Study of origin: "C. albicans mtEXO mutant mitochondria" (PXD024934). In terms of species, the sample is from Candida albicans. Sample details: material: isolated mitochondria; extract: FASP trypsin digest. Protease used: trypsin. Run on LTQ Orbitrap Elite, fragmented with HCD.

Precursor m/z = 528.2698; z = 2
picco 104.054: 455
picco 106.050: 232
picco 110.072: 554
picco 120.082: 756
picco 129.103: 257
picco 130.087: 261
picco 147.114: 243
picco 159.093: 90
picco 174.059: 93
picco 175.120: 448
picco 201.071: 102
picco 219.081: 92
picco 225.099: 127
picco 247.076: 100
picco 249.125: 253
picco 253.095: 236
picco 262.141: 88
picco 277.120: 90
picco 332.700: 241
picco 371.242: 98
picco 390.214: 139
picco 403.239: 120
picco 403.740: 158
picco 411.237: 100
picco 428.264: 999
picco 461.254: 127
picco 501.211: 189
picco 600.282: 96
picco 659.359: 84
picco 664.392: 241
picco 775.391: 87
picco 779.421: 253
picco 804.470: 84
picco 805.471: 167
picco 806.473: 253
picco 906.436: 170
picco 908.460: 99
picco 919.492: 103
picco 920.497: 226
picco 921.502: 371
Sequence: FEDHVGPVR - near certain, 99%
Modifications: none
Elemental formula: C47H70N14O14
Precursor mass error: +5.2 ppm
Matched intensity: 52%
Backbone bonds with an ion: 6 of 8
Protein match: Coatomer subunit alpha (CAALFM_C301720CA, A0A1D8PJB0)
Protein positions: 49-57
Taxon: Candida albicans
Observed mass: 1054.525 Da
Order not shown by the fragments: H4-V5, P7-V8
What each peak is: y1 (175.120); y3 (371.242); y4 (428.264); y6 (664.392); y6^2+ (332.700); y7 (779.421); y7^2+ (390.214); y8 (908.460); b2 (277.120); y4-NH3 (411.237); a2 (249.125); DH-CO internal (225.099); DH internal (253.095); immonium H (110.072); immonium F (120.082)